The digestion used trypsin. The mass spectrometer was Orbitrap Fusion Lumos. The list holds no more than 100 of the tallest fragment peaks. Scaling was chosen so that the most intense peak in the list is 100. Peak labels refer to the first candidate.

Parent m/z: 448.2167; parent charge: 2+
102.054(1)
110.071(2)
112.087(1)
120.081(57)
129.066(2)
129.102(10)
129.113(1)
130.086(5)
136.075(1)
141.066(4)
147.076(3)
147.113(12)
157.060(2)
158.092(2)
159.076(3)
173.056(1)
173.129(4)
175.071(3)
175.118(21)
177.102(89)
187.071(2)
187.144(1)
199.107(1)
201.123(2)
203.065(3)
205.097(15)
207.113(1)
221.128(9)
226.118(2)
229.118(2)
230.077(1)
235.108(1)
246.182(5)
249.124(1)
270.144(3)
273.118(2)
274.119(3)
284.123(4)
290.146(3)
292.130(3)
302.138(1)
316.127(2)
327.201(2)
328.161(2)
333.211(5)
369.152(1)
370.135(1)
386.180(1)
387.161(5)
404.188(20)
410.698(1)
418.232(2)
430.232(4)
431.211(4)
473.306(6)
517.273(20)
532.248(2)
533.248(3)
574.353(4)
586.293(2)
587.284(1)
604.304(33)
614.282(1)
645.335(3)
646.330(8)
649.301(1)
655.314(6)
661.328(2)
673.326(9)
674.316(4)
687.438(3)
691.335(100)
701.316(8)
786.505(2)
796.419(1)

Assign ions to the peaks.
691.335 [y6] | 177.102 [a2] | 120.081 [F immonium] | 604.304 [y5] | 175.118 [y1] | 517.273 [y4] | 404.188 [y3] | 205.097 [b2] | 673.326 [y6-H2O] | 387.161 [y3-NH3] | 674.316 [y6-NH3] | 173.129 [internal-SL-CO] | 290.146 [y2] | 274.119 [b3-H2O] | 175.071 [internal-SS] | 147.076 [internal-SS-CO] | 292.130 [b3] | 158.092 [y1-NH3] | 586.293 [y5-H2O] | 157.060 [internal-SS-H2O] | 201.123 [internal-SL] | 273.118 [y2-NH3] | 230.077 [internal-ND] | 129.113 [R immonium] | 410.698 [y7-H2O^2+] | 386.180 [y3-H2O] | 112.087 [R-NH3 immonium] | 235.108 [internal-FS] | 207.113 [internal-FS-CO]

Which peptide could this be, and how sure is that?
1. GFSSLNDR, 0.99

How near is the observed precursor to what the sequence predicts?
Compared with the calculated m/z (448.2170), the error amounts to -0.8 ppm.

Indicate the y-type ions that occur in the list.
y1, y2, y3, y4, y5 and y6.